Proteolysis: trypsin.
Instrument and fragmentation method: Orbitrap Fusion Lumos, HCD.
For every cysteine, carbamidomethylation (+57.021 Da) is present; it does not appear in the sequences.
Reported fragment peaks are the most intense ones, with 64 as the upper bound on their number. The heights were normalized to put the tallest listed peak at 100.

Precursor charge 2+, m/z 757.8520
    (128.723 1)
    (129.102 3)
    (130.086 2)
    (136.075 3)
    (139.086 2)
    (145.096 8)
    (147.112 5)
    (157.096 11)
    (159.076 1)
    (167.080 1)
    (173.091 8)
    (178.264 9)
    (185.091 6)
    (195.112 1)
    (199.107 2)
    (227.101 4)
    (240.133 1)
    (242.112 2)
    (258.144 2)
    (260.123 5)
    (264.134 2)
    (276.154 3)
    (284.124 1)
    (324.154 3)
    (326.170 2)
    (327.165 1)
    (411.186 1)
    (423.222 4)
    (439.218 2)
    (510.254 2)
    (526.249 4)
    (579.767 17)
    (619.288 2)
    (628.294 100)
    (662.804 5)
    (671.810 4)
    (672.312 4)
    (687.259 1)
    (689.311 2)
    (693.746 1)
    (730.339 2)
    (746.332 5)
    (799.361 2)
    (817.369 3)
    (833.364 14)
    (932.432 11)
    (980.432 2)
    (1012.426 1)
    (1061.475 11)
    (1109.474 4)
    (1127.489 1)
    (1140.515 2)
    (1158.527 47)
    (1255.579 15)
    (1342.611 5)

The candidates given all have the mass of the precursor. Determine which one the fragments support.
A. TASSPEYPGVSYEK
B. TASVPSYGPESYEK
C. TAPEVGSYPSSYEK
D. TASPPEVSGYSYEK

Chosen: D (TASPPEVSGYSYEK). The b and y ions that match come to 11 for A, 10 for B, 7 for C and 17 for D.

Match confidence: confident, 99%
Assigned peaks: y1 147.112; y2 276.154; y3 439.218; y4 526.249; y5 689.311; y6 746.332; y7 833.364; y8 932.432; y9 1061.475; y10 1158.527; y10^2+ 579.767; y11 1255.579; y11^2+ 628.294; y12 1342.611; y12^2+ 671.810; b2 173.091; b3 260.123; y1-H2O 129.102; y1-NH3 130.086; y2-H2O 258.144; y10-H2O 1140.515; y11-H2O^2+ 619.288; y12-H2O^2+ 662.804; b3-H2O 242.112; a2 145.096; SP-CO internal 157.096; AS internal 159.076; SP-H2O internal 167.080; SP internal 185.091; PP internal 195.112; PE-CO internal 199.107; PE internal 227.101; PPE internal 324.154; PEV internal 326.170; SPPE internal 411.186; PPEV internal 423.222; PPEVS internal 510.254; imm(Y) 136.075; y12^2+ iso1 672.312